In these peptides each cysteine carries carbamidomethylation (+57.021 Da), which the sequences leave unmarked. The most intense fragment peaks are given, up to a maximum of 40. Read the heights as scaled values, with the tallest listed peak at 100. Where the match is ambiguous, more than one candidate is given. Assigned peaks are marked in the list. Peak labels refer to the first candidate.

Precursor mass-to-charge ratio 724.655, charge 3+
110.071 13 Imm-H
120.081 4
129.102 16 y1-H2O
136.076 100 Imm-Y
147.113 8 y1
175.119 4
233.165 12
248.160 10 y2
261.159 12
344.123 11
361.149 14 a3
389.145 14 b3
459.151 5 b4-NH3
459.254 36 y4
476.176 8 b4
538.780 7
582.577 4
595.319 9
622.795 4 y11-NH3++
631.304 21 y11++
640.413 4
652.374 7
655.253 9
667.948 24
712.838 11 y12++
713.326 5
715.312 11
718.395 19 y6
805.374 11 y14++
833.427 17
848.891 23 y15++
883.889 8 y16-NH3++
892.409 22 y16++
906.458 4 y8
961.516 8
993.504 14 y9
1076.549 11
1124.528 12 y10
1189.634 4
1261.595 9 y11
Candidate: (pyro)-QNYSSNAYHMSSTMKPNTK
Probability: 0.99
Alternatives: none
Mods: cyclisation to pyroglutamate on the N-terminus
Monoisotopic mass: 2170.9412 Da
Matched intensity: 70%
Bond coverage: 12 of 18
Protein: Testis-specific gene 10 protein (TSGA10, Q9BZW7)
Protein's organism: Homo sapiens
Measured neutral mass: 2170.943 Da
Order taken from the database: Q1-Y3, N6-A7, S12-T13, M14-K15, P16-N17

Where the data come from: organism=Homo sapiens. Conditions of this sample: material: ejaculated spermatozoa. Proteolytic enzyme: trypsin. MS/MS fragmentation: HCD.